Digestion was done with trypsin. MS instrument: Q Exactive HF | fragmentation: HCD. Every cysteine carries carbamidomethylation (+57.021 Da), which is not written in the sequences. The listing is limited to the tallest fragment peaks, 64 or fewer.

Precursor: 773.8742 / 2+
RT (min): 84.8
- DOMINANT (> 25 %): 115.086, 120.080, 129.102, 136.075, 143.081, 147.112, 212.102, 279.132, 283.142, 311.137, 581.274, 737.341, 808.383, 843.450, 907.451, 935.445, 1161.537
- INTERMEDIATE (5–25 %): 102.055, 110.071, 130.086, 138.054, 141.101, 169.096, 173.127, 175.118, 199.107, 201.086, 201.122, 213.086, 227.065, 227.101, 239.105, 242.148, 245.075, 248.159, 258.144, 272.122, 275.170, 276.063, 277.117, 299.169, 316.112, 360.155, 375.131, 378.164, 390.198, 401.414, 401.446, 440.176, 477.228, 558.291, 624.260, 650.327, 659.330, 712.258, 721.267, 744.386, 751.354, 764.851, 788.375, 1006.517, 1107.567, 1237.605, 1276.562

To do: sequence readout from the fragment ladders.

The neutral mass is 1545.734 Da for the 2+ precursor at m/z 773.8742.

The y series goes from the C-terminus, and its starting value is water plus a proton (19.018):
y1 147.112: +128.094 = K
y2 275.170: +128.058 = Q
y3 390.198: +115.028 = D
y4 477.228: +87.030 = S
y5 624.260: +147.032 = M(+15.99)
y6 737.341: +113.081 = L/I
y7 808.383: +71.042 = A
y8 907.451: +99.068 = V
y9 1006.517: +99.066 = V
y10 1107.567: +101.050 = T
The gap from the last y ion to the whole peptide (MH+) is 439.17, which corresponds to unidentified residues

Starting from a proton (1.007), the b series reads from the N-terminus:
b2 311.137: +310.130 = a gap consistent with F + Y
b3 440.176: +129.039 = E

That gives [310.130 Da]ETVVALM(ox)SDQK; these steps do not settle the rest. Any L could be I.

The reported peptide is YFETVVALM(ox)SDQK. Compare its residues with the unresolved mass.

310.130 Da is YF, whose residues add up to 310.132.
Peptide mass: 1545.738 Da (calculated).

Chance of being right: 99%
Labelled peaks: {"102.055": "imm(E)", "120.080": "imm(F)", "129.102": "y1-H2O+", "130.086": "y1-NH3+", "136.075": "imm(Y)", "147.112": "y1+", "258.144": "y2-NH3+", "275.170": "y2+", "283.142": "a2+", "311.137": "b2+", "360.155": "internal FET-H2O", "378.164": "internal FET", "390.198": "y3+", "440.176": "b3+", "477.228": "y4+", "624.260": "y5+", "737.341": "y6+", "744.386": "y7-CH4SO+", "808.383": "y7+", "843.450": "y8-CH4SO+", "907.451": "y8+", "1006.517": "y9+", "1107.567": "y10+"}